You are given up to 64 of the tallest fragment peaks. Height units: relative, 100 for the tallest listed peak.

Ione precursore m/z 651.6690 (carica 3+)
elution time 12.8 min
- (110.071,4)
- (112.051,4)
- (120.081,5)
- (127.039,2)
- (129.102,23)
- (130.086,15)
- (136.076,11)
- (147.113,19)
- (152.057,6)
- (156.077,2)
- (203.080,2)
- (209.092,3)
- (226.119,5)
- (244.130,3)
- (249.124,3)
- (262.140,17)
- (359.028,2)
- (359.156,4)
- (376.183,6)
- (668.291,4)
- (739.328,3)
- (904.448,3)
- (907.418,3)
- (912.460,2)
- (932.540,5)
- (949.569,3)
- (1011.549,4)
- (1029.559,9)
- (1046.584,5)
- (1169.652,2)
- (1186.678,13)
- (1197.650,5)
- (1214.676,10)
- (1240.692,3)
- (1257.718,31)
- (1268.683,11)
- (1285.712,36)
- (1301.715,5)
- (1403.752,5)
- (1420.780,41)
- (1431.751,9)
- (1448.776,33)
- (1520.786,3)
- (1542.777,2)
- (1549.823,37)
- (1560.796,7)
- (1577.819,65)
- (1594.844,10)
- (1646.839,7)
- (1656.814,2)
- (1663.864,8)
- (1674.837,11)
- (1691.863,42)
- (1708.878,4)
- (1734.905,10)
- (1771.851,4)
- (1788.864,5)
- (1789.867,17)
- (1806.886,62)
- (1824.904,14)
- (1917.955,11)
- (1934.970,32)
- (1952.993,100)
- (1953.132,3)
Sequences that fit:
  FERSKRKNPAAYENDK, firm, 99%
Mods: none
Formula: C84H133N27O27
Monoisotopic mass: 1951.9864 Da
Precursor mass error: -0.6 ppm
Bonds covered: 9 of 15
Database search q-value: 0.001
Assigned peaks: 120.081 imm. F; 129.102 y1-H2O; 130.086 y1-NH3; 136.076 imm. Y; 147.113 y1; 244.130 y2-H2O; 249.124 a2; 262.140 y2; 359.156 y3-NH3; 376.183 y3; 668.291 y5; 739.328 y6; 907.418 y8; 932.540 b7; 1029.559 b8-NH3; 1046.584 b8; 1186.678 a10; 1197.650 b10-NH3; 1214.676 b10; 1257.718 a11; 1268.683 b11-NH3; 1285.712 b11; 1420.780 a12; 1431.751 b12-NH3; 1448.776 b12; 1520.786 y13; 1549.823 a13; 1560.796 b13-NH3; 1577.819 b13; 1663.864 a14; 1674.837 b14-NH3; 1691.863 b14; 1788.864 b15-H2O; 1789.867 b15-NH3; 1806.886 b15; 1952.993 parent

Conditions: Sampled organism(s): Homo sapiens. Frozen tumor tissue homogenized in CHAPS lysis buffer; MHC I complexes immunoprecipitated with W6/32 antibody beads, acid-eluted, peptides desalted on C18 stage tips; label-free nanoLC-MS/MS (C18, positive mode) on Q Exactive HF or Orbitrap Exploris 480. Recorded for this sample: material: lung tumor tissue; clinical group: non-small cell lung carcinoma; extract: MHC class I immunoprecipitation (W6/32), eluted peptides. No digest: the peptides were measured without adding a protease.